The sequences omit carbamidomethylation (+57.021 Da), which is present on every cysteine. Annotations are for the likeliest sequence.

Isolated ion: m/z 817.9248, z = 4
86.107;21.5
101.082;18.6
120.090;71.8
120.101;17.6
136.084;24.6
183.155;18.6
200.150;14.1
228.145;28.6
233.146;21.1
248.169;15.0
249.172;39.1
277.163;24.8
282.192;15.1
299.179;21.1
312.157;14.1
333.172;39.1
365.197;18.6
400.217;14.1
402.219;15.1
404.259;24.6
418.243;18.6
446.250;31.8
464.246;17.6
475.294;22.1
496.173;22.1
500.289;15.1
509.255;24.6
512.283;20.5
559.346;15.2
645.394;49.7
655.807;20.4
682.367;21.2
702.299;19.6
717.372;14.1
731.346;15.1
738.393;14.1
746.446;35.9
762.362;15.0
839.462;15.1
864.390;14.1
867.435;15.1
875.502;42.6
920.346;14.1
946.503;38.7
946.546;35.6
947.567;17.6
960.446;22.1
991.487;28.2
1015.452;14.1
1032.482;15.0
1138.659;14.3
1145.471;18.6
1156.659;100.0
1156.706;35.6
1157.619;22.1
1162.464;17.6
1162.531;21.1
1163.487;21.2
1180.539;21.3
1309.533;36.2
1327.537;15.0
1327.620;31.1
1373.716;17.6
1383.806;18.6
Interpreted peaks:
mz,ion
475.294,y4
645.394,y6
746.446,y7
946.503,y9
1156.659,y11
1383.806,y13
1138.659,y11-H2O
960.446,b9-H2O
1163.487,b11-NH3
Likeliest peptide: YLLGNNSSEDSFLFANIVQPLAETGLQLSK
Confidence: 60%

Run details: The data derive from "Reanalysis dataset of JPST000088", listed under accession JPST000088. The sample derives from Homo sapiens. Protease for the digest: trypsin. Data acquired on TripleTOF 5600.